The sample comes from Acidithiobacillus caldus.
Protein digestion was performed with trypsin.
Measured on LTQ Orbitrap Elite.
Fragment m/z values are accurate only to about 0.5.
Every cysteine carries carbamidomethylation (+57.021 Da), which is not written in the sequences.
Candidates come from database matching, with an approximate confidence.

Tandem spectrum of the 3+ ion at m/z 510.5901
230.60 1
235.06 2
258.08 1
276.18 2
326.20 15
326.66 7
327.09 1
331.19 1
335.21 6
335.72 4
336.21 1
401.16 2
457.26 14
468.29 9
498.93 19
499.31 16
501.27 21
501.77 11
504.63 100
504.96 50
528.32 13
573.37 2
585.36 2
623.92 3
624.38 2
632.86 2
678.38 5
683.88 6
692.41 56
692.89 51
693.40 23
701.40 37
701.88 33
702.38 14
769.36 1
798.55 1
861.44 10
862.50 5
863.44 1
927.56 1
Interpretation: NARDQFEQRTHK
Match probability: 0.99
PTMs: none; Molecular formula: C63H100N24O21; Precursor mass error: -0.7 ppm; Share of listed intensity explained: 37%; Bonds covered: 4 of 11; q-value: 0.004; Protein's organism: Acidithiobacillus caldus; Order taken from the database: N1-D4, Q5-E7, Q8-T10
Identified fragments: [(335.21, "y_5^2"), (457.26, "b_4"), (861.44, "b_7 +QFE"), (623.92, "b_10^2 +QRT"), (692.41, "b_11^2 +H"), (528.32, "y_8-18^2"), (504.63, "parent-18^3"), (862.50, "b_7+i")]